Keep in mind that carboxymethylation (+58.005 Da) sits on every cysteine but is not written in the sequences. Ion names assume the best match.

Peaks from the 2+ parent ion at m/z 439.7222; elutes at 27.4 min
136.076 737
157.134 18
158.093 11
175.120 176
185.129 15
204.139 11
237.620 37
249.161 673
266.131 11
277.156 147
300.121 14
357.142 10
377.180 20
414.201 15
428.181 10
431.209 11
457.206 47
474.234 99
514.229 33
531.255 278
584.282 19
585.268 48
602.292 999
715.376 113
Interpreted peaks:
- 175.120: y1
- 377.180: y3
- 474.234: y4
- 237.620: y4²⁺
- 531.255: y5
- 266.131: y5²⁺
- 602.292: y6
- 715.376: y7
- 277.156: b2
- 158.093: y1-NH3
- 457.206: y4-NH3
- 514.229: y5-NH3
- 584.282: y6-H2O
- 585.268: y6-NH3
- 249.161: a2
- 431.209: precursor-NH3²⁺
- 157.134: internal LA-CO
- 185.129: internal LA
- 300.121: internal PSD
- 357.142: internal GPSD
- 136.076: imm(Y)
Putative IDs: {"YLAGPSDR": "99%"}
Molecular formula: C38H59N11O13
Calculated monoisotopic mass: 877.4294 Da
Mass error: +0.5 ppm
Explained intensity: 99%
Bonds covered: 6 of 7
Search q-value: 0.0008
Neutral mass: 877.430 Da
Residues whose order the peaks leave open: S6-D7

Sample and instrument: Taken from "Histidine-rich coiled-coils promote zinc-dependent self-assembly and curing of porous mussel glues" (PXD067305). Species: Mytilus edulis. Gel bands reduced with DTT, alkylated with iodoacetic acid, trypsin digested; nano-LC on Acclaim PepMap C18, 3 h 2-35% acetonitrile gradient; Orbitrap Fusion, MS1 120,000 resolution, HCD MS2 at top speed. The proteins underwent trypsin digestion. These spectra were measured on Orbitrap Fusion.